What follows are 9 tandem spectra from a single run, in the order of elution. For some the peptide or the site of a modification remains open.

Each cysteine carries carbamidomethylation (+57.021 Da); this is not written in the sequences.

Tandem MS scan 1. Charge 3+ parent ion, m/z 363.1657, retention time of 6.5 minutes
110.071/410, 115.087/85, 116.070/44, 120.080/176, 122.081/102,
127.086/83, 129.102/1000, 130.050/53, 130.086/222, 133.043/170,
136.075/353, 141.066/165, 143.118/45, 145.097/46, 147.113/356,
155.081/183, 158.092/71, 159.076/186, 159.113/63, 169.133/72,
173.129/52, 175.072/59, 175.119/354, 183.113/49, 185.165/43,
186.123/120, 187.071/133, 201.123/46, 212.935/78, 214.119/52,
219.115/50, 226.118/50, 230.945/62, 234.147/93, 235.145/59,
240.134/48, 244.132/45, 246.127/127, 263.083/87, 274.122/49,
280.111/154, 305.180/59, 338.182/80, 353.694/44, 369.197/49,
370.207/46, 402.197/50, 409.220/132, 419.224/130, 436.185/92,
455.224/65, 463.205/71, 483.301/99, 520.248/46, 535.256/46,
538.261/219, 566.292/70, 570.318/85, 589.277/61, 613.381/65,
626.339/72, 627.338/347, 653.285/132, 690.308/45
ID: none found

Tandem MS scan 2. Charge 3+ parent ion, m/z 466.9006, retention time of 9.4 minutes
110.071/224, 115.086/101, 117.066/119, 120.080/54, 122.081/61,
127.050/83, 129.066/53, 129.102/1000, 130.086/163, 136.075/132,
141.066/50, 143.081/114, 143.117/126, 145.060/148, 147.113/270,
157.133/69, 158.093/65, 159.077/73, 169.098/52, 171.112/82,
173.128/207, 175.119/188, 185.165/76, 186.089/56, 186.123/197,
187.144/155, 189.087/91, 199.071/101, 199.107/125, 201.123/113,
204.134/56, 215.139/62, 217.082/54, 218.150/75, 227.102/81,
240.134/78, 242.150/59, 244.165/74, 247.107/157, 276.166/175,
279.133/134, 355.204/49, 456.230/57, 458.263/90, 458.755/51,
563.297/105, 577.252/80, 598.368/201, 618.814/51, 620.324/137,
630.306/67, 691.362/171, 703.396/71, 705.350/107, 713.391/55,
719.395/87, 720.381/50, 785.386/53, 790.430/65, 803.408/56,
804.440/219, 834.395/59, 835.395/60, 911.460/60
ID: SGETIDIVDHQGK [highly likely]
Error: +0.9 ppm | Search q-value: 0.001
Explained peaks: imm. H (110.071), a2 (117.066), b2-H2O (127.050), y1-H2O (129.102), y1-NH3 (130.086), b2 (145.060), y1 (147.113), y2-H2O (186.123), y2 (204.134), y8++ (456.230), y10++ (563.297), y11-H2O++ (618.814), y8 (911.460)

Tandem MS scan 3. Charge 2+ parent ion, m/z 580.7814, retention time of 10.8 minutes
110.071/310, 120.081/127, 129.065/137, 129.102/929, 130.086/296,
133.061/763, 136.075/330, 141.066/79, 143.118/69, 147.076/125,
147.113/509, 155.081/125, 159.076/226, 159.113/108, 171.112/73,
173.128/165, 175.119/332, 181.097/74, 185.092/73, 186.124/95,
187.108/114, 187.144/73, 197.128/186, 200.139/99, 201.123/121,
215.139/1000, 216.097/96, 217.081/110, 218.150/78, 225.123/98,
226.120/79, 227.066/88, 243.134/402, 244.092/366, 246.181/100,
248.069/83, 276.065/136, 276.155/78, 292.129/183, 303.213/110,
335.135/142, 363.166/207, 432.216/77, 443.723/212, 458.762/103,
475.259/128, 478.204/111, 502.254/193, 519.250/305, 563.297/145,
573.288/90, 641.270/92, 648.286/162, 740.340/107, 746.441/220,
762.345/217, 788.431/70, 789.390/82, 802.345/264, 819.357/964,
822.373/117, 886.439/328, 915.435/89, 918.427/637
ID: EIVGNESQER [almost certain]
Error: +1.1 ppm | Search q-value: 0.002
Explained peaks: y1 (175.119), a2 (215.139), b2-H2O (225.123), b2 (243.134), y3 (432.216), y4 (519.250), y5 (648.286), y6 (762.345), y7 (819.357), y8 (918.427)

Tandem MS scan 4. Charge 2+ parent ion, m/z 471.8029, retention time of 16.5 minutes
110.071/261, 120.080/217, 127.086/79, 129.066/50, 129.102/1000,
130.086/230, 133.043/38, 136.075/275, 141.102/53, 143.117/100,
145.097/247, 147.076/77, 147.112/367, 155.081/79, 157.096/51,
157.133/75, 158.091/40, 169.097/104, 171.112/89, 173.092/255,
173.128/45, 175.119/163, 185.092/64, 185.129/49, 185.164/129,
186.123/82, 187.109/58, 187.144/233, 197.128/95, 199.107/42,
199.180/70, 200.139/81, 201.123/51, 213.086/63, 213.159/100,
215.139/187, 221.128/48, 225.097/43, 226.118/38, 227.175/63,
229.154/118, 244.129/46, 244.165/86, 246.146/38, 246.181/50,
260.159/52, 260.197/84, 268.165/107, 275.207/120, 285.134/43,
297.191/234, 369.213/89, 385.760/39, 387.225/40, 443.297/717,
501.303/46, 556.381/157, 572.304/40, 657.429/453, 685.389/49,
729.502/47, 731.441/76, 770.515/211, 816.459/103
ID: ATITIPAKK [highly likely]
Error: +0.3 ppm | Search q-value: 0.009
Explained peaks: y1-H2O (129.102), y1-NH3 (130.086), a2 (145.097), y1 (147.112), b2-H2O (155.081), b2 (173.092), b3-H2O (268.165), y2 (275.207), PAK internal (297.191), b4-H2O (369.213), y7++ (385.760), b4 (387.225), y4 (443.297), y5 (556.381), y6 (657.429), y7 (770.515)

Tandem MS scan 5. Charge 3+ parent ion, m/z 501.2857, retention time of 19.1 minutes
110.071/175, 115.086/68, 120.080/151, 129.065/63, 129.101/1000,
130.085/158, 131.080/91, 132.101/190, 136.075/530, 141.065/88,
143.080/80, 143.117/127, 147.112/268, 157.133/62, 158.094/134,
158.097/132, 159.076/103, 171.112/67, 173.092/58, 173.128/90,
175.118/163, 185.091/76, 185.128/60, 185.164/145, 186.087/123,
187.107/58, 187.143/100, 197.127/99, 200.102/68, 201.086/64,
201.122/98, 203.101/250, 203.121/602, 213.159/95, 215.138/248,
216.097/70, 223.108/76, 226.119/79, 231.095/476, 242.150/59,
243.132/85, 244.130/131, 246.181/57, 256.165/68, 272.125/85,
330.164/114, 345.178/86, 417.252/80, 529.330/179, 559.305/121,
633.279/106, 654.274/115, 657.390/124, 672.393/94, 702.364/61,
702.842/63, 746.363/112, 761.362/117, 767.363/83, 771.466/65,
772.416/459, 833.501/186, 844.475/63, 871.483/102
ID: NAAAELVPHKGPAVK [about even]
Explained peaks: imm. H (110.071), y1-H2O (129.101), y1-NH3 (130.085), y1 (147.112), a2 (158.094), b2 (186.087), y2 (246.181), y8++ (417.252), y8 (833.501)

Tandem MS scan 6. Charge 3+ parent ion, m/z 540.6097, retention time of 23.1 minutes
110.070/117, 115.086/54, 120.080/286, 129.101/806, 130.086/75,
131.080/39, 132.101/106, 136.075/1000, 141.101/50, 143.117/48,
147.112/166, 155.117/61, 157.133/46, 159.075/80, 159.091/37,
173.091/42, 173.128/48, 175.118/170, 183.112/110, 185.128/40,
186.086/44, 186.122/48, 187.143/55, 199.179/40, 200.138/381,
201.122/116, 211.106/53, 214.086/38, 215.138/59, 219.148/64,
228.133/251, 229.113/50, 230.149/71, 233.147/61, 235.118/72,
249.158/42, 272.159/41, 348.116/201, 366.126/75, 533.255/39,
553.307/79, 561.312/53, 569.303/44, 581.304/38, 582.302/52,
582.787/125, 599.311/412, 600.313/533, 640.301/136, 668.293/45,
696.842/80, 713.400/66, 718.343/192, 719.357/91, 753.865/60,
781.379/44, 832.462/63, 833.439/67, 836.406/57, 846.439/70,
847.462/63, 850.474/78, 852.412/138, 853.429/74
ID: INLDGGGFKGQSEAAR [highly likely]
Error: +0.6 ppm | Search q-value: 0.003
Explained peaks: imm. F (120.080), y1 (175.118), a2 (200.138), b2-NH3 (211.106), b2 (228.133), y12++ (582.787), y13++ (640.301), y14++ (696.842), y7 (718.343), y15++ (753.865), y8 (846.439)

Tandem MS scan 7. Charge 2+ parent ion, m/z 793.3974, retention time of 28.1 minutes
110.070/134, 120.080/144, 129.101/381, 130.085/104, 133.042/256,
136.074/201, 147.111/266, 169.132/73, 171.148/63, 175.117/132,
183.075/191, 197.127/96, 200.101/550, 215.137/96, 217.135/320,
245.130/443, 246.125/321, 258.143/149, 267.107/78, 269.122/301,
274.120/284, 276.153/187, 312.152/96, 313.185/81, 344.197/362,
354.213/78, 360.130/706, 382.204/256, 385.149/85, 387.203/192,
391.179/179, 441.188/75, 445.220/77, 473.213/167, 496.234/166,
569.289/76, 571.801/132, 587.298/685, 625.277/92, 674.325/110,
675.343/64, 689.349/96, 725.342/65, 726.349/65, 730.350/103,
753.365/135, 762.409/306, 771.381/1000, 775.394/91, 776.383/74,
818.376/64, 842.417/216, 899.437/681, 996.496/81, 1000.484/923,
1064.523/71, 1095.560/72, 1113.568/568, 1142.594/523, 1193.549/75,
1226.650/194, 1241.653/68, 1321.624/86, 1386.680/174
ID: unknown

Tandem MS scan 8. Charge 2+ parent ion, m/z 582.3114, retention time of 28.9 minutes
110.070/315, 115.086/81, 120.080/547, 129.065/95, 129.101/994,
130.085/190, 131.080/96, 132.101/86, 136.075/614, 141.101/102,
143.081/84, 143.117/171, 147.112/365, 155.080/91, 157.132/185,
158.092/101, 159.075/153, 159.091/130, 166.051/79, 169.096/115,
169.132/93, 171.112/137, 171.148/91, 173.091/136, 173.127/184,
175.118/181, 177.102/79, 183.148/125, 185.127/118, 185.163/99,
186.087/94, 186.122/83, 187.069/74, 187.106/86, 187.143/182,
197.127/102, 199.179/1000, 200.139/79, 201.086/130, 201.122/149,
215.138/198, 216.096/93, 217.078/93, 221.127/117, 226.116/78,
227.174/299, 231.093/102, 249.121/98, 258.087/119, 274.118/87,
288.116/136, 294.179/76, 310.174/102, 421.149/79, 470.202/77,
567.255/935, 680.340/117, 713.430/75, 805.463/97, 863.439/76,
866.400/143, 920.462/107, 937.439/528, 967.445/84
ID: IIAGEIPCYK [almost certain]
Error: +2.2 ppm | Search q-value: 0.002
Explained peaks: y1-H2O (129.101), y1-NH3 (130.085), imm. Y (136.075), y1 (147.112), a2 (199.179), b2 (227.174), y2 (310.174), PCY internal (421.149), y3 (470.202), y4 (567.255), y5 (680.340), y7 (866.400), y8 (937.439)

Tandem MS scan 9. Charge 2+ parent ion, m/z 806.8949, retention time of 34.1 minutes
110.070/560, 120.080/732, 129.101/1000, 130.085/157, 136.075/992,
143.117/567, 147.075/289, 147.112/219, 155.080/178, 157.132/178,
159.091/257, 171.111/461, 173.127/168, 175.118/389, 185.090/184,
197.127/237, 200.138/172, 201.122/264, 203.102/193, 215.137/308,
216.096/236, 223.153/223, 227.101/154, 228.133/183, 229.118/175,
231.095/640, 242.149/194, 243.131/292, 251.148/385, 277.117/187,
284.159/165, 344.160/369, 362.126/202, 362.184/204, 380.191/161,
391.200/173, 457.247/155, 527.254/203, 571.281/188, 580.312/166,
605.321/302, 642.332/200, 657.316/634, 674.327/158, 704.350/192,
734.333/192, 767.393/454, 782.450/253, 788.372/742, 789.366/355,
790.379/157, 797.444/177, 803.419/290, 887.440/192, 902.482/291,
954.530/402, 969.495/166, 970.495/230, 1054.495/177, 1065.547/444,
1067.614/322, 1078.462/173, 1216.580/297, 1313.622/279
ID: TEMWYVVDADKGAK [more likely than not]
Explained peaks: y1-H2O (129.101), y1-NH3 (130.085), imm. Y (136.075), y1 (147.112), imm. W (159.091), y2-H2O (200.138), y2-NH3 (201.122), a2 (203.102), b2 (231.095), y7 (704.350), y8 (803.419), y9 (902.482), y10 (1065.547)

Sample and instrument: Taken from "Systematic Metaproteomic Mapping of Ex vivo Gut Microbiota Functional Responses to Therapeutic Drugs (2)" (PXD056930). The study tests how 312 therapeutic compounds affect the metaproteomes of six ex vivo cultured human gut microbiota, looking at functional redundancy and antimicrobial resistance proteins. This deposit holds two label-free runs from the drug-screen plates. Sample details: organism: human gut metagenome; material: feces (ex vivo cultured gut microbiota). The protein sample was treated with trypsin for digestion. Instrument: Orbitrap Exploris 480, HCD.